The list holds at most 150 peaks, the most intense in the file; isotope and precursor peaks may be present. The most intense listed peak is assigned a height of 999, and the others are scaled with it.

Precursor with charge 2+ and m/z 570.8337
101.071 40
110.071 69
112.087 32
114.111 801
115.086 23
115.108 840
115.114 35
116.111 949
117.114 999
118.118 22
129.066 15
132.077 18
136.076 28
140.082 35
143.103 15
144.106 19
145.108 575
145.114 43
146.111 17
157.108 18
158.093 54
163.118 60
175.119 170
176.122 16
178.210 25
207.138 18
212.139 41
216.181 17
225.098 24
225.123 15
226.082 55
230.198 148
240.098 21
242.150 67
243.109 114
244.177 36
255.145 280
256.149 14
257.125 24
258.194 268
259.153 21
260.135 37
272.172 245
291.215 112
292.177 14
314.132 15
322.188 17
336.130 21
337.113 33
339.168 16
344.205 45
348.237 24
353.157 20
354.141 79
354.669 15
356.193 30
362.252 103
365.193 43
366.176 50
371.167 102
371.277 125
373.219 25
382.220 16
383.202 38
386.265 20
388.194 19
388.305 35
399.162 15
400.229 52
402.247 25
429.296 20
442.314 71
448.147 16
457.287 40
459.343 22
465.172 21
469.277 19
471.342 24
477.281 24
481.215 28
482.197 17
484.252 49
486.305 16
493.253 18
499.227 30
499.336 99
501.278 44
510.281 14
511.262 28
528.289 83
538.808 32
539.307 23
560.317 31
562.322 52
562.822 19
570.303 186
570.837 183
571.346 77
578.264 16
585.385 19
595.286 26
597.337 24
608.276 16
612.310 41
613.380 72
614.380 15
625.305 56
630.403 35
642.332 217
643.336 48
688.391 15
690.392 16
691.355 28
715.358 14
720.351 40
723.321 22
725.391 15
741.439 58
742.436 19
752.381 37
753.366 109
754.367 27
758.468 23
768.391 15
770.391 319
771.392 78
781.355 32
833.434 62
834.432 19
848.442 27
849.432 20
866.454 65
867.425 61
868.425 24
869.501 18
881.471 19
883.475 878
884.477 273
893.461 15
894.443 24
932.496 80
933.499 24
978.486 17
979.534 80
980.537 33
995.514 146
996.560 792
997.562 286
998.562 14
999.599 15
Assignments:
117.114: tag reporter
116.111: tag reporter
883.475: y7
115.108: tag reporter
114.111: tag reporter
145.108: tag ion
770.391: y6
255.145: y2-NH3
884.477: y7 isotope
258.194: b1
272.172: y2
642.332: y5
570.837: precursor^2
175.119: y1
230.198: a1
371.277: b2
243.109: int(QN)
753.366: y6-NH3
371.167: int(QNQ)
499.336: b3
528.289: y4
771.392: y6 isotope
613.380: b4
242.150: int(LQ)
866.454: y7-NH3
741.439: b5
625.305: y5-NH3
158.093: y1-NH3
562.322: precursor-NH3^2
400.229: y3
484.252: int(LQNQ)
643.336: y5 isotope
101.071: imm. Q
383.202: y3-NH3
115.114: tag reporter
112.087: imm. R-NH3
356.193: int(LQN)
499.227: int(QNQQ)
511.262: y4-NH3
754.367: y6-NH3 isotope
471.342: a3
257.125: int(QQ)
118.118: tag reporter isotope
585.385: a4
742.436: b5 isotope
562.822: precursor-NH3^2 isotope
869.501: b6
157.108: y1-H2O
146.111: tag ion isotope
176.122: y1 isotope
382.220: y3-H2O
614.380: b4 isotope
256.149: y2-NH3 isotope
510.281: y4-H2O
First choice: [+144.1021]-ILQNQQPR, probability 0.99
Molecular formula: C46[13C]3H85N16[15N]O14
Theoretical neutral mass: 1139.6533 Da
Error: -0.4 ppm
Cleavages seen: 7 of 7
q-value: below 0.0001
Protein match: Regulator of G-protein signaling 22 (Rgs22, G3UYX5)
Position in protein: 71-78
Protein's organism: Mus musculus
Observed mass: 1139.653 Da
Residues the ladder does not order: none

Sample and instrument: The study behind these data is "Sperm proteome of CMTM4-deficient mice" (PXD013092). The sample material stems from Mus musculus. Conditions of this sample: material: sperm; itraq mix: Cmtm4 knockout and wild type. The protease here was trypsin. What were the spectra measured on? Q Exactive.